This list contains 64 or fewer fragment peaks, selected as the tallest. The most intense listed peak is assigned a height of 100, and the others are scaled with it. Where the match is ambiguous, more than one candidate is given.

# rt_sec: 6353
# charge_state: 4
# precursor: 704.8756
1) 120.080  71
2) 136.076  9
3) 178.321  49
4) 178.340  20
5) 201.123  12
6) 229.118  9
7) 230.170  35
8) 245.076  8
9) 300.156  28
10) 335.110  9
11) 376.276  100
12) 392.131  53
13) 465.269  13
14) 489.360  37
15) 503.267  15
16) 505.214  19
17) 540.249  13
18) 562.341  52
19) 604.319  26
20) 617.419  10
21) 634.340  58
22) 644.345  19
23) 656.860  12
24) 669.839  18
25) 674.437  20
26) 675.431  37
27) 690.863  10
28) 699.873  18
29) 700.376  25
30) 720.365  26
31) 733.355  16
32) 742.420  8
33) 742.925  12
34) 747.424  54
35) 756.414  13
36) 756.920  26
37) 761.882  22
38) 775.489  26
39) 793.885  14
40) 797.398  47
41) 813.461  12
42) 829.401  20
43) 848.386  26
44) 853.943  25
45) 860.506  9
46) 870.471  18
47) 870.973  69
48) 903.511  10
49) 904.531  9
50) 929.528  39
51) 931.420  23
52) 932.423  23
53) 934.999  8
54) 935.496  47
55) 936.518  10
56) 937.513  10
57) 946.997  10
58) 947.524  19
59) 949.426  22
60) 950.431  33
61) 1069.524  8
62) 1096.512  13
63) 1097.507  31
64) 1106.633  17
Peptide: [TMT6plex]-FAADIISVLAM[Oxidation]TMSGEREC[Carbamidomethyl]LK[TMT6plex], probability 98%
Chemical formula: C116[13C]8H208N28[15N]2O37S3
Precursor error: +1.6 ppm
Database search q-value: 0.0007
Observed mass: 2815.473 Da
Peak labels: {"imm. F": 120.080, "intact tag": 230.170, "int ADI": 300.156, "y1": 376.276, "y2": 489.360, "y8(2+)": 604.319, "b4": 634.340, "y9(2+)": 669.839, "prec-H2O(4+)": 700.376, "y10(2+)": 720.365, "b5": 747.424, "y11-CH4SO(2+)": 761.882, "y11(2+)": 793.885, "y12-CH4SO(2+)": 797.398, "y12(2+)": 829.401, "b6": 860.506, "b7-H2O": 929.528}

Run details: Sampled organism(s): Homo sapiens. Conditions of this sample: material: cultured cells. The proteins were cleaved with trypsin. Precursors were fragmented using HCD; instrument: Orbitrap Fusion Lumos.